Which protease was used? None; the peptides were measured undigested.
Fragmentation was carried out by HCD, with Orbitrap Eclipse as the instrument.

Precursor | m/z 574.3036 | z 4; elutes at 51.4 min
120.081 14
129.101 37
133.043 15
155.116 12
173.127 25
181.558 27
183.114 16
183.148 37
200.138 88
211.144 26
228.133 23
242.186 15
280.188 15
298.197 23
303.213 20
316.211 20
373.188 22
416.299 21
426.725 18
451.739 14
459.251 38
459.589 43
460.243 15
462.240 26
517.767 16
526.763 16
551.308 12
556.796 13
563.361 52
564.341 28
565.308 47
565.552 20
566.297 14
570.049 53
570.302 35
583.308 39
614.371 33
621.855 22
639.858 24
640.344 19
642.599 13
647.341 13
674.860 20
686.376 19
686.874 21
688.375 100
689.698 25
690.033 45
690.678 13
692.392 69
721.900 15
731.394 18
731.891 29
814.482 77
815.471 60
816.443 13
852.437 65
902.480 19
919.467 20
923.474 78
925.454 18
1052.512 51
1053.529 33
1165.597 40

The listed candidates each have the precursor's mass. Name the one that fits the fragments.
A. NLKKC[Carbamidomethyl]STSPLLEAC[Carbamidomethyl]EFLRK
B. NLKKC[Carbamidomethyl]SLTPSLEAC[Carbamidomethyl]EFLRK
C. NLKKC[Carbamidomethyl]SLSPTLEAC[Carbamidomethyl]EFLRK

Which one? A, NLKKC[Carbamidomethyl]STSPLLEAC[Carbamidomethyl]EFLRK. Looking at matched b and y ions, we get 24 for A, 18 for B and 18 for C.

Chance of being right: 0.99
Fragment assignments: 688.375 y11^2, 200.138 a2, 923.474 y7, 852.437 y6, 570.049 parent-NH3^4, 563.361 y4, 1052.512 y8, 565.308 b10^2, 690.033 y17^3 isotope, 459.589 y11^3 isotope, 1165.597 y9, 583.308 y9^2, 459.251 y11^3, 183.148 internal PL-CO, 570.302 parent-NH3^4 isotope, 731.891 y12^2, 211.144 internal PL, 462.240 y7^2, 689.698 y17^3, 639.858 y10^2, 228.133 b2, 621.855 b11^2, 686.874 b12^2 isotope, 416.299 y3, 919.467 b8, 303.213 y2, 686.376 b12^2, 426.725 y6^2, 731.394 b6, 526.763 y8^2, 517.767 y8-H2O^2, 242.186 internal LK, 133.043 imm. C(cam), 460.243 b8^2, 721.900 b13^2, 120.081 imm. F, 556.796 b10-NH3^2